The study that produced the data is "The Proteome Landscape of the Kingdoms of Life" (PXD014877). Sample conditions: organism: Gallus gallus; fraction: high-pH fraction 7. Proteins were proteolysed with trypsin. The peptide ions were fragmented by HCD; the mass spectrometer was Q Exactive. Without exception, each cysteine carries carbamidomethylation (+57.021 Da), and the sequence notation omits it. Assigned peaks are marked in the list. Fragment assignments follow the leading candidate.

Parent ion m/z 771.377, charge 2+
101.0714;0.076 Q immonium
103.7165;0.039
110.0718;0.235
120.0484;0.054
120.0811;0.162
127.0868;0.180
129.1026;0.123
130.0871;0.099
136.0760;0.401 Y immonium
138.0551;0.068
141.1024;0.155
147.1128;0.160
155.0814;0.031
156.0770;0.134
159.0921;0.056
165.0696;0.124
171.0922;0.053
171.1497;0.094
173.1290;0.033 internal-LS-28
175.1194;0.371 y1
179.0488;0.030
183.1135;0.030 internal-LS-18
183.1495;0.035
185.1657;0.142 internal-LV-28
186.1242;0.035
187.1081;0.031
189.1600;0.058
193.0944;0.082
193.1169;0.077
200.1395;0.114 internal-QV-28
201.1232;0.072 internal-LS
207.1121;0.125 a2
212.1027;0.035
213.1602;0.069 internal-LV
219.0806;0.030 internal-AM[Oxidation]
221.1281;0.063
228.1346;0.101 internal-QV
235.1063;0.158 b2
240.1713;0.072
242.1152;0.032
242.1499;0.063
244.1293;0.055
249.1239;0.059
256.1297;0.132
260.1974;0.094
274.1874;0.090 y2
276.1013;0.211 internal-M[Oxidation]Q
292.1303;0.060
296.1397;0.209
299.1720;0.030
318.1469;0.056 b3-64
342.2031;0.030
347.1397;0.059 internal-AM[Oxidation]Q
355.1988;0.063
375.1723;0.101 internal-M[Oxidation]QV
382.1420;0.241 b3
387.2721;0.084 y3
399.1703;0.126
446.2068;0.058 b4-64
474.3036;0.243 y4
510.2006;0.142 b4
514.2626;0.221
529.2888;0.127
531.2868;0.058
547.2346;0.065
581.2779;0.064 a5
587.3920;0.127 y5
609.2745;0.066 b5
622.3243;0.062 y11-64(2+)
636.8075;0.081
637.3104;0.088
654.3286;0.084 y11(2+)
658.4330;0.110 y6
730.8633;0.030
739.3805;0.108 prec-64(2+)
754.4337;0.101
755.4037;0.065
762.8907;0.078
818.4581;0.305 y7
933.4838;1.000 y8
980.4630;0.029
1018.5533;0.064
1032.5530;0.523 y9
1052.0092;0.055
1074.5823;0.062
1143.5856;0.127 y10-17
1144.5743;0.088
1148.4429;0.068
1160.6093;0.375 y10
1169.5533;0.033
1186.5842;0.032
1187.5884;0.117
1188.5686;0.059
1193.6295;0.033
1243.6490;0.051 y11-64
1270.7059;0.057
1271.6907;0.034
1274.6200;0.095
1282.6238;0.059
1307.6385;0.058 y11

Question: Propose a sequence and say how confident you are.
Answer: YAM[Oxidation]QVDCALSLVR
Confidence: 99%

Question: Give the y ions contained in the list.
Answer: y1, y2, y3, y4, y5, y6, y7, y8, y9, y10 and y11.

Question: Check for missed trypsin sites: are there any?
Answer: None present.